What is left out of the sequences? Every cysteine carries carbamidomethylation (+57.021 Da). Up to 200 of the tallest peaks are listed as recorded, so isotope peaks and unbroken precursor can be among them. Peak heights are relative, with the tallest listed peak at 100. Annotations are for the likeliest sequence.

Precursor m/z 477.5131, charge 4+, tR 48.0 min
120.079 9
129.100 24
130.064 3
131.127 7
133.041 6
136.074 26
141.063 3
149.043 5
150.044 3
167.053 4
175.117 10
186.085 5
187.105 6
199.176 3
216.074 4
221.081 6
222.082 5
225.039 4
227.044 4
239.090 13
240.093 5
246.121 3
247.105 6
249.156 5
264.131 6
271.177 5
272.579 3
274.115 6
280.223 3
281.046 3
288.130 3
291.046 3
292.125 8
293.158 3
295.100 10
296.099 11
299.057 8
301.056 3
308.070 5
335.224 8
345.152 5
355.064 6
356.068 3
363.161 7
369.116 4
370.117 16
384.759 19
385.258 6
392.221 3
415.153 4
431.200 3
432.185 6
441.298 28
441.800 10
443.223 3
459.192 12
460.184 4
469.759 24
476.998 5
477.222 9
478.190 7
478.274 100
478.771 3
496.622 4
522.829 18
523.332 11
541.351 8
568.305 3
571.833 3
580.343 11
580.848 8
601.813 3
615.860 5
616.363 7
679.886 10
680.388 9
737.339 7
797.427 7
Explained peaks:
ion	m/z
y(1) +R	175.117
y(4) +PLR	541.351
y(4)++	271.177
y(5)++ +K	335.224
y(6)++ +V	384.759
y(7)++ +L	441.298
y(8)++ +Y	522.829
y(9)++ +D	580.343
y(10)++ +A	615.860
y(12)++ +GA	679.886
b(2) +CM(+15.99)	308.070
b(8)++	432.185
y(9)-NH3++	571.833
a(1)	133.041
Y immonium	136.074
y(6)++ isotope	385.258
y(7)++ isotope	441.800
y(8)++ isotope	523.332
y(9)++ isotope	580.848
y(12)++ isotope	680.388
Proposed peptide: CM(+15.99)LKGAADYLVKPLRR
P(correct): 0.99
Molecular formula: C83H143N25O22S2 | Calculated mass: 1906.0281 Da | Precursor mass error: -2.5 ppm | Bonds covered: 10 of 15 | Neutral mass: 1906.023 Da

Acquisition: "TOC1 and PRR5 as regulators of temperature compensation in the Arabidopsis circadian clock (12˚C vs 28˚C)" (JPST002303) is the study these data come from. The material is from Arabidopsis thaliana. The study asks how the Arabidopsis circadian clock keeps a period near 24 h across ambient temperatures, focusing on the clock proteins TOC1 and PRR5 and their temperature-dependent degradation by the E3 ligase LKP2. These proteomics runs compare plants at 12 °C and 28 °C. The digesting enzyme was trypsin. For these measurements the instrument was Orbitrap Exploris 480 and fragmentation was done by HCD.